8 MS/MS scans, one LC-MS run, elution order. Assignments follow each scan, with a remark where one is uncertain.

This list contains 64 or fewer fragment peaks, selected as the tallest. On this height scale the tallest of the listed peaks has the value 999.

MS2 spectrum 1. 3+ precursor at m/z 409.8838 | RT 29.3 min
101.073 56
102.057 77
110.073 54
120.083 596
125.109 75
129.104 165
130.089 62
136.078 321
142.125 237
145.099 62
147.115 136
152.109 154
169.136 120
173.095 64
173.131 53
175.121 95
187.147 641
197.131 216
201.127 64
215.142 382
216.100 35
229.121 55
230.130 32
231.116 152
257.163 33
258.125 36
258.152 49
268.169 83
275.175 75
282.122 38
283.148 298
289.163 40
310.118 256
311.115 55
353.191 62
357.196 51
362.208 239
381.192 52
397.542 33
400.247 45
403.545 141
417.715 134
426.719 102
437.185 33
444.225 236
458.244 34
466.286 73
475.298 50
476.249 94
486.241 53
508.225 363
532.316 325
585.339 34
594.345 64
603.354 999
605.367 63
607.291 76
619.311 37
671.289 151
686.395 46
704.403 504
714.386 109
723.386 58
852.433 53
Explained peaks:
120.083  immonium F
136.078  immonium Y
129.104  y1-H2O
403.545  precursor-H2O³⁺
147.115  y1
417.715  y6-H2O²⁺
426.719  y6²⁺
476.249  y7²⁺
102.057  immonium E
466.286  y3
594.345  y4
130.089  y1-NH3
353.191  y5-H2O²⁺
723.386  y5
101.073  a1
486.241  b4-H2O
852.433  y6
357.196  b3-H2O
289.163  y4-NH3²⁺
258.125  b2-H2O
Rank 1: QFVEEQYRK via the M+1 peak
P(correct): 0.99
Close rivals: none in contention
Elemental formula: C55H83N15O17
Protein match: Ethanolamine ammonia-lyase reactivating factor EutA (eutA, A0AAW9JQH7)

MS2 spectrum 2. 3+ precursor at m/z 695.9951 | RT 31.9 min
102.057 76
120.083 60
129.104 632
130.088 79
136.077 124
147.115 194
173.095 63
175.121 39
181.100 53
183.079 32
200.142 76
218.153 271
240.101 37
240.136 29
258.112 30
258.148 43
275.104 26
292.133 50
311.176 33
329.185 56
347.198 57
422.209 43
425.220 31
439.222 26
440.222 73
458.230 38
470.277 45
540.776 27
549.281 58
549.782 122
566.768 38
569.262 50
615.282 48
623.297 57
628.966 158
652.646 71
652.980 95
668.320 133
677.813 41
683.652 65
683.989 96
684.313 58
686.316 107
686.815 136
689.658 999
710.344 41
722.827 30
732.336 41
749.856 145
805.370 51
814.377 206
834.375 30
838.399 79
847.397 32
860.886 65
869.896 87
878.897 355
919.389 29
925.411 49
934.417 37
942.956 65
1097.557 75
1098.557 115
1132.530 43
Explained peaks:
689.658  precursor-H2O³⁺
129.104  y1-H2O
878.897  y15²⁺
218.153  y2
814.377  y14²⁺
147.115  y1
628.966  y16³⁺
749.856  y13²⁺
668.320  y12²⁺
136.077  immonium Y
652.980  y17³⁺+i
869.896  b15²⁺
838.399  y8
130.088  y1-NH3
200.142  y2-H2O
102.057  a1
440.222  b4-H2O
652.646  y17³⁺
942.956  y16²⁺
860.886  b15-H2O²⁺
173.095  a2
120.083  immonium F
347.198  y3
329.185  b3
805.370  b14²⁺
569.262  b5-H2O
925.411  b16-H2O²⁺
615.282  b10-H2O²⁺
1132.530  b9
258.148  internal-KE
732.336  b6-H2O
710.344  y6
566.768  b9²⁺
458.230  b4
934.417  b16²⁺
311.176  b3-H2O
847.397  b7
183.079  b2-H2O
722.827  b13-H2O²⁺
240.136  internal-KE-H2O
Rank 1: EAKEEYPREDGASFEEAK via the M+1 peak
P(correct): 0.99
Close rivals: none in contention
Elemental formula: C89H133N23O35
Protein match: ATP-dependent zinc metalloprotease FtsH (ftsH, A0AAW9K6C1)

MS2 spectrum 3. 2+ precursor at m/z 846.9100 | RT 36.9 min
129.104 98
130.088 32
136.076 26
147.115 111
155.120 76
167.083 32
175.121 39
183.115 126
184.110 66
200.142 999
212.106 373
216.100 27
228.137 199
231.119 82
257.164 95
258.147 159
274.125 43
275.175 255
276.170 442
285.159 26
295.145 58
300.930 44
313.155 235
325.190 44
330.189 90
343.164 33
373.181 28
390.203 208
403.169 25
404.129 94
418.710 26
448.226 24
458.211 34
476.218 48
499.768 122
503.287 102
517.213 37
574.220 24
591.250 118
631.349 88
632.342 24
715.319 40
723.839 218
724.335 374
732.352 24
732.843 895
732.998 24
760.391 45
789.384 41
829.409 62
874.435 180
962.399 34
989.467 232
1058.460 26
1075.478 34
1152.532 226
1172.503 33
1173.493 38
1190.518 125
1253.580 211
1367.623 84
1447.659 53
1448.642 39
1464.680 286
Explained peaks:
200.142  a2
732.843  y12²⁺
724.335  y12-NH3²⁺
212.106  internal-PN
1464.680  y12
275.175  y2
313.155  internal-PNT
989.467  y8
1152.532  y9
723.839  y12-H2O²⁺
1253.580  y10
390.203  y3
228.137  b2
874.435  y7
258.147  y2-NH3
591.250  internal-PNTYD
147.115  y1
503.287  y4
129.104  y1-H2O
257.164  y2-H2O
631.349  y5
1367.623  y11
184.110  internal-PN-CO
295.145  internal-PNT-H2O
1447.659  y12-NH3
476.218  internal-PNTY
760.391  y6
325.190  b3
789.384  y13²⁺
1172.503  b10-NH3
130.088  y1-NH3
373.181  y3-NH3
216.100  internal-NT
136.076  immonium Y
Rank 1: NLPNTYDNEQLDQK via the M+1 peak
P(correct): 0.99
Close rivals: none in contention
Elemental formula: C71H110N20O28
Protein match: Protein DltD (dltD, A0AAW9K235)

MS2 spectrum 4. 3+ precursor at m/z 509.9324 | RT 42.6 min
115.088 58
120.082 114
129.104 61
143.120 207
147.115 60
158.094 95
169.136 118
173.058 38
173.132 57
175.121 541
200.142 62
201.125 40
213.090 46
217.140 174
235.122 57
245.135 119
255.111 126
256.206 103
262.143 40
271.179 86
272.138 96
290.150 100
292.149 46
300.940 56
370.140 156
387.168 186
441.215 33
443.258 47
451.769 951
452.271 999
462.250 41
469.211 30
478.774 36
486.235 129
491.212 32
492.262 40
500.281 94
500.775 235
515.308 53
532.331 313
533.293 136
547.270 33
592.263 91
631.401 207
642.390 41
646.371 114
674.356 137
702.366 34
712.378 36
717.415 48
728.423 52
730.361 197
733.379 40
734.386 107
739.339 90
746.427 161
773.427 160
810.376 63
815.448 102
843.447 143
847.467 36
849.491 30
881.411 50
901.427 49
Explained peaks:
533.293  b6
646.371  b7
120.082  immonium F
592.263  y5
739.339  y6
810.376  y7
129.104  y1-H2O
147.115  y1
235.122  b2
881.411  y8
717.415  b8
292.149  b3
462.250  b5
262.143  y2
441.215  y8²⁺
491.212  y4
Rank 1: HPGAVAIAAFTNDDK via the M+1 peak
P(correct): 0.90
Close rivals: none in contention
Elemental formula: C67H103N19O22
Protein match: NUDIX hydrolase (RAK27_16030, A0AAW9KAM7)

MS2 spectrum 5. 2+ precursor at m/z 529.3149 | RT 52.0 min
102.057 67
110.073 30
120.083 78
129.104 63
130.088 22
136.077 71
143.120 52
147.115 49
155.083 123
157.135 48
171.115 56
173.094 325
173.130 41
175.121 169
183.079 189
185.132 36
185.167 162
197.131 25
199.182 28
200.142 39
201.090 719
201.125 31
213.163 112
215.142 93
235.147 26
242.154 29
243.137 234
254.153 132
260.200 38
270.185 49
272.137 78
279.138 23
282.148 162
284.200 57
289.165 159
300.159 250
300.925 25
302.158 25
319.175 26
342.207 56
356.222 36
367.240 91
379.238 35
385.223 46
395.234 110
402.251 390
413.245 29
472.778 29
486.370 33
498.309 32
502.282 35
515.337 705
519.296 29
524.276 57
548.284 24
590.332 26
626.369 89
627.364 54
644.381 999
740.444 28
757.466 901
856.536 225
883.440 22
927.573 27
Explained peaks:
644.381  y5
757.466  y6
201.090  b2
515.337  y4
402.251  y3
173.094  a2
300.159  b3
243.137  internal-LE
856.536  y7
183.079  b2-H2O
175.121  y1
282.148  b3-H2O
185.167  internal-VL-CO
289.165  y2
213.163  internal-VL
395.234  b4-H2O
215.142  internal-LE-CO
626.369  y5-H2O
272.137  y2-NH3
102.057  a1
524.276  b5-H2O
284.200  internal-AVL
171.115  internal-AV
342.207  internal-VLE
143.120  internal-AV-CO
385.223  y3-NH3
356.222  internal-LEI
379.238  y6²⁺
498.309  y4-NH3
413.245  b4
740.444  y6-NH3
927.573  y8
Rank 1: EAVLEILNR via the M+1 peak
P(correct): 0.99
Close rivals: none in contention
Elemental formula: C46H81N13O15
Protein match: Penicillin-binding transpeptidase domain-containing protein (RAK27_15890, A0AAW9JX02)

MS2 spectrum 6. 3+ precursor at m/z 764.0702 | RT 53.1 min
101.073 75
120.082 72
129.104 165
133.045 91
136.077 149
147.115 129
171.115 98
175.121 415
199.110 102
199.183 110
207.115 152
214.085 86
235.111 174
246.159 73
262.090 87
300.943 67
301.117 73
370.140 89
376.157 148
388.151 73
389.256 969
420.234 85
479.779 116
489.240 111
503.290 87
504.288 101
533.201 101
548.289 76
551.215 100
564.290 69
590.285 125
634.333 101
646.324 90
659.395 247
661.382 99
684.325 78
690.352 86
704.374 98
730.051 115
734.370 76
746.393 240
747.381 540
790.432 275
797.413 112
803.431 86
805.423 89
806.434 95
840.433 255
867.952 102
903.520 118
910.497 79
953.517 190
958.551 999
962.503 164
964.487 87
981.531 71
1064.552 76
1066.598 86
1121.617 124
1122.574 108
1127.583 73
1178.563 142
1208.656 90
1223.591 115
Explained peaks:
175.121  y1
790.432  y7
659.395  y6
903.520  y8
730.051  y19³⁺
797.413  b7
199.110  b2
867.952  y15²⁺
171.115  a2
133.045  immonium C(cam)
803.431  y14²⁺
690.352  y12²⁺
910.497  b8
684.325  b6
101.073  immonium Q
981.531  y17²⁺
Rank 1: TPENLEIITC(+57.02)SQLMGEGIKR via the M+1 peak
P(correct): 0.90
Close rivals: none in contention
Elemental formula: C96H165N27O33S2
Protein match: Putative ribose-phosphate pyrophosphokinase (prs, A0AAW9K5U8)

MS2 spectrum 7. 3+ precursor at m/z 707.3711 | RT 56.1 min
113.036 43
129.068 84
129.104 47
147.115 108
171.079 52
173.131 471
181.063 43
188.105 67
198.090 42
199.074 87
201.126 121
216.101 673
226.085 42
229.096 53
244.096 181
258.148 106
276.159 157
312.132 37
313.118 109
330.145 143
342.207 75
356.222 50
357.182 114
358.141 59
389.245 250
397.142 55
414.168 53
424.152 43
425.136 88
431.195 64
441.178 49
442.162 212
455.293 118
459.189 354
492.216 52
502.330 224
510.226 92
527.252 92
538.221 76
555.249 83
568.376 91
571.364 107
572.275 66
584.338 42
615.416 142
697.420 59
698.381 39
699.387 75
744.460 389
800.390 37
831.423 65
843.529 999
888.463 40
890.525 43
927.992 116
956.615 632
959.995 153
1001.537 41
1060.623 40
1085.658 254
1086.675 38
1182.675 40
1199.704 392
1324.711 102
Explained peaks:
173.131  a2
959.995  y18²⁺
201.126  b2
927.992  y18-CH4SO²⁺
571.364  y5
831.423  y15²⁺
890.525  y8
1060.623  y10
Rank 1: SISGIM(+15.99)MGEHGLTAFPVLSR via the M+1 peak
P(correct): 0.25
Close rivals: SISGIMM(+15.99)GEHGLTAFPVLSR via the M+1 peak, probability 0.20; something else, probability 0.55
Positional isomers that this scan does not fully resolve.

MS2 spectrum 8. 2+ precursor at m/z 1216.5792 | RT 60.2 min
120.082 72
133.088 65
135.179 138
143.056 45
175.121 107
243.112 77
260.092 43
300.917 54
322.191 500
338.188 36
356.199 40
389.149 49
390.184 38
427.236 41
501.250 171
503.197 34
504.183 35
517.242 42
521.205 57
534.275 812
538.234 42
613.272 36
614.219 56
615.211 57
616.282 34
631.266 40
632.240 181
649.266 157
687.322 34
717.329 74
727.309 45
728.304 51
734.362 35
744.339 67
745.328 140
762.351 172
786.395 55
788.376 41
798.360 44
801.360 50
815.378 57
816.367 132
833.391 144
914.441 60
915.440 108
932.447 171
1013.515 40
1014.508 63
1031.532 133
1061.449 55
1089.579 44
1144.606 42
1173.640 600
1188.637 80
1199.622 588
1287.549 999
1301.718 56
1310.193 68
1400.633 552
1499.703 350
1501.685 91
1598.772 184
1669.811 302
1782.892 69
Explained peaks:
1287.549  y10
1400.633  y11
1499.703  y12
1669.811  y14
1598.772  y13
632.240  b6-NH3
762.351  b7
501.250  y3
649.266  b6
833.391  b8
745.328  b7-NH3
1031.532  b10
816.367  b8-NH3
915.440  b9-NH3
175.121  y1
243.112  internal-NQ
120.082  immonium F
1782.892  y15
744.339  b7-H2O
1014.508  b10-NH3
914.441  b9-H2O
815.378  b8-H2O
521.205  b5
1061.449  y8
801.360  y6
389.149  b4-H2O
260.092  b3
1144.606  b11
427.236  internal-NQIA
1013.515  b10-H2O
356.199  internal-NQI
390.184  internal-FNQ
338.188  y2
504.183  b5-NH3
616.282  y4
503.197  b5-H2O
687.322  y5
Rank 1: DGSFNQIAVVLPEEMNADYYR via the M+1 peak
P(correct): 0.99
Close rivals: none in contention
Elemental formula: C107H159N27O36S
Protein match: Cellulose biosynthesis cyclic di-GMP-binding regulatory protein BcsB (RAK27_11115, A0AAW9K010)

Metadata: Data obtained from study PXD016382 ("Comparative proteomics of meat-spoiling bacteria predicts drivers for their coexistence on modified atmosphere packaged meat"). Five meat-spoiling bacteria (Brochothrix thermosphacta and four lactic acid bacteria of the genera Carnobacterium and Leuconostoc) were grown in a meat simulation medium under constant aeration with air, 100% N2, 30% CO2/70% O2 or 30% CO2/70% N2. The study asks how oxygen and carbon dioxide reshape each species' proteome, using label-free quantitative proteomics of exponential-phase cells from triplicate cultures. Sample conditions: material: bacterial cells; medium: meat simulation medium; time: exponential growth phase. The sample was digested using trypsin. The peptide ions were fragmented by HCD; the mass spectrometer was Q Exactive HF-X.